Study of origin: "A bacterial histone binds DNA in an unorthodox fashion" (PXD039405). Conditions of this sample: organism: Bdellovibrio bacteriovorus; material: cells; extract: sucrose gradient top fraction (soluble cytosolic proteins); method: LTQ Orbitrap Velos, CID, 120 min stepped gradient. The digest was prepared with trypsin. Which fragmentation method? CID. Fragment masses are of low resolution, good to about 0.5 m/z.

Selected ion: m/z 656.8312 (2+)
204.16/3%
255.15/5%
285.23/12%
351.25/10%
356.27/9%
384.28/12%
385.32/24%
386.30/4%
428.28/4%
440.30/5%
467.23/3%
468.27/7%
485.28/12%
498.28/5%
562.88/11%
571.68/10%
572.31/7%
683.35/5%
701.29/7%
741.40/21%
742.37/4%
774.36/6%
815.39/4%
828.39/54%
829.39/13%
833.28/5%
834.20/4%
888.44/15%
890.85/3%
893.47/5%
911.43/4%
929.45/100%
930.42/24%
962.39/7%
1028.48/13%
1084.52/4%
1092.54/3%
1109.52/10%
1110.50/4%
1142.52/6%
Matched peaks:
ion	m/z
y2	204.16
b3	285.23
y3	351.25
a4	356.27
b4	384.28
b5-H2O	467.23
b5-NH3	468.27
b5	485.28
y4	498.28
y11-H2O++	562.88
y11++	571.68
b6	572.31
b7-H2O	683.35
b7	701.29
y7	741.40
y7 isotope	742.37
b9	815.39
y8	828.39
y8 isotope	829.39
y9-H2O	911.43
y9	929.45
y9 isotope	930.42
b10	962.39
y10	1028.48
b11-NH3	1092.54
b11	1109.52
b11 isotope	1110.50
y11	1142.52
Best match: GLNVTSEGGFFGK
Estimated probability: 99%
Competing matches: none
PTMs: none
Molecular formula: C59H89N15O19
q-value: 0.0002
Source protein: Chaperone protein DnaJ (dnaJ, Q6MNG0)
Residues: 357-369
Taxon: Bdellovibrio bacteriovorus